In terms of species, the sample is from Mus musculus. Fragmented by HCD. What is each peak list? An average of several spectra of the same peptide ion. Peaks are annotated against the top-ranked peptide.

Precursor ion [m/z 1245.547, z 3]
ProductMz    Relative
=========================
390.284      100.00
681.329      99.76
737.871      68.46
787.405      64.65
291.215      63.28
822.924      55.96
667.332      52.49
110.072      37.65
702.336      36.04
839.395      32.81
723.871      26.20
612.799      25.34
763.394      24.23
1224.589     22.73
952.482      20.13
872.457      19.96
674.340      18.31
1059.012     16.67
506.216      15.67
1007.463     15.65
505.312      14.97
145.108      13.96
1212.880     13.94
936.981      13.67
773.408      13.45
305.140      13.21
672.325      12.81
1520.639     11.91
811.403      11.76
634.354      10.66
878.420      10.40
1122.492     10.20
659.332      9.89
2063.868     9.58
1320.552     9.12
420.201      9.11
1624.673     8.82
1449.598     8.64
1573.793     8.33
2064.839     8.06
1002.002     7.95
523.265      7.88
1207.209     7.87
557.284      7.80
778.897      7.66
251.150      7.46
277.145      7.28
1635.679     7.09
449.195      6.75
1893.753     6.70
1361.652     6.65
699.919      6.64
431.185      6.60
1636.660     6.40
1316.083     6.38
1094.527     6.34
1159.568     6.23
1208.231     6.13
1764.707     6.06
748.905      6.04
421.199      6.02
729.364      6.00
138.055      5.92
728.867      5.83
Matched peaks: 110.072 -> immonium H, 145.108 -> whole tag, 251.150 -> internal-HI, 277.145 -> a1, 291.215 -> y1, 305.140 -> b1, 390.284 -> y2, 420.201 -> b7 2+, 421.199 -> a3, 431.185 -> b3-H2O, 449.195 -> b3, 505.312 -> y3, 506.216 -> b4, 612.799 -> b11 2+, 634.354 -> y4, 672.325 -> b12-H2O 2+, 674.340 -> a6, 681.329 -> b12 2+, 702.336 -> b6, 728.867 -> b13-H2O 2+, 729.364 -> b13-NH3 2+, 737.871 -> b13 2+, 763.394 -> y5, 778.897 -> b14-NH3 2+, 787.405 -> b14 2+, 811.403 -> a7, 822.924 -> b15 2+, 839.395 -> b7, 872.457 -> b16 2+, 878.420 -> y6, 936.981 -> b17 2+, 952.482 -> b8, 1007.463 -> y7, 1059.012 -> b19 2+, 1094.527 -> b20 2+, 1122.492 -> y8, 1212.880 -> precursor-H3PO4 3+, 1224.589 -> b11, 1320.552 -> y10-H3PO4, 1361.652 -> b12, 1449.598 -> y11-H3PO4, 1520.639 -> y12-H3PO4, 1573.793 -> b14, 1764.707 -> y14-H3PO4, 1893.753 -> y15-H3PO4, 2063.868 -> y17-H3PO4, 2064.839 -> y17-H3PO4 iso1
Putative IDs:
  [+144.1021]-C[+57.0215]GSGPVHISGQHLVAVEEDAES[+79.9663]EDEDEEDVK[+144.1021] 99%
Modified residues: an iTRAQ 4-plex tag on the N-terminus, carbamidomethylation on C1, phosphorylation on S22 and an iTRAQ 4-plex tag on K31
Formula: C145[13C]6H237N40[15N]2O64PS
Theoretical neutral mass: 3733.6182 Da
Stretches of unproven order: G2-S3, P5-V6, S9-Q11, E18-D19, E21-E23